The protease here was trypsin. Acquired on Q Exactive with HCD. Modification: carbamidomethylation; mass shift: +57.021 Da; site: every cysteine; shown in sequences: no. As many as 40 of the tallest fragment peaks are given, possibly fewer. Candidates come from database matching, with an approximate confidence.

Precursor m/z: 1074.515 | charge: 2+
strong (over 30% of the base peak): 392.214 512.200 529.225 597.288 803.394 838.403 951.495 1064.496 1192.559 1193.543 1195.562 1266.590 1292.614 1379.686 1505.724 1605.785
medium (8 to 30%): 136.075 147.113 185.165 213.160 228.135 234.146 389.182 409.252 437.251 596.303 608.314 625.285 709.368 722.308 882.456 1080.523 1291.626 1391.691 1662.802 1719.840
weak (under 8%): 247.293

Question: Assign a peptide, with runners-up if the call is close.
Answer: IVESGGPELADELETNGYVR [probable]

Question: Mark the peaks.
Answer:
  136.075 immonium Y
  185.165 a2
  213.160 b2
  437.251 y3
  608.314 y5
  625.285 y11-NH3^2
  709.368 y6
  803.394 y14^2
  838.403 y7
  882.456 b9
  951.495 y8
  1080.523 y9
  1195.562 y10
  1266.590 y11
  1292.614 b13-H2O
  1379.686 y12
  1605.785 y14
  1662.802 y15
  1719.840 y16

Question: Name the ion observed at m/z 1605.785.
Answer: What appears at m/z 1605.785 is y14, namely the last 14 residues (PELADELETNGYVR), charge 1+.

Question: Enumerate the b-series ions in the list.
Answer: b2 and b9.

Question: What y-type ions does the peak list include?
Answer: y3, y5, y6, y7, y8, y9, y10, y11, y12, y14, y15 and y16.

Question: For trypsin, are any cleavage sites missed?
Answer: None present.